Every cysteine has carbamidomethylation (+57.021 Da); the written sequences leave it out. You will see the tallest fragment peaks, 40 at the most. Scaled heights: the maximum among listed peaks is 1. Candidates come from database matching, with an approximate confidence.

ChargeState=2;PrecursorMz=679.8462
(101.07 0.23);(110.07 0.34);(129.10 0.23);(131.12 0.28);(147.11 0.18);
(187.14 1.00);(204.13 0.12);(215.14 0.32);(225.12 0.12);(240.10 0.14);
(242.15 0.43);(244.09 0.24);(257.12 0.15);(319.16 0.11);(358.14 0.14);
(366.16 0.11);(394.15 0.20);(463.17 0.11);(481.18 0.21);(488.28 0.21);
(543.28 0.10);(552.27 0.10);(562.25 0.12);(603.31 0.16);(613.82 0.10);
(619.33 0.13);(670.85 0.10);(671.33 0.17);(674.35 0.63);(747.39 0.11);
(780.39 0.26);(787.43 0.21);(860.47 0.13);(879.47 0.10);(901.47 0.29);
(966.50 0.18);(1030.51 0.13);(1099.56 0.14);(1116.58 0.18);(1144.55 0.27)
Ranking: {"TLNENIADNGGIK": "99%"}
Modified residues: none | Elemental formula: C56H95N17O22 | Backbone bonds with an ion: 8 of 12 | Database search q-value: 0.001 | Source protein: Uncharacterized protein (NEMVEDRAFT_v1g116629, A7SFL4) | Organism: Nematostella vectensis | Stretches of unproven order: T1-L2, N9-I12
Fragment ions: 129.10: y1-H2O | 147.11: y1 | 187.14: a2 | 215.14: b2 | 244.09: int NE | 358.14: int NEN | 488.28: y5 | 603.31: y6 | 670.85: p-H2O^2+ | 671.33: p-NH3^2+ | 674.35: y7 | 787.43: y8 | 901.47: y9 | 1030.51: y10 | 1144.55: y11

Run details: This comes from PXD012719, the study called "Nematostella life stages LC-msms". Biological source: Nematostella vectensis. Protein digestion was performed with trypsin. MS instrument: Q Exactive | fragmentation: HCD.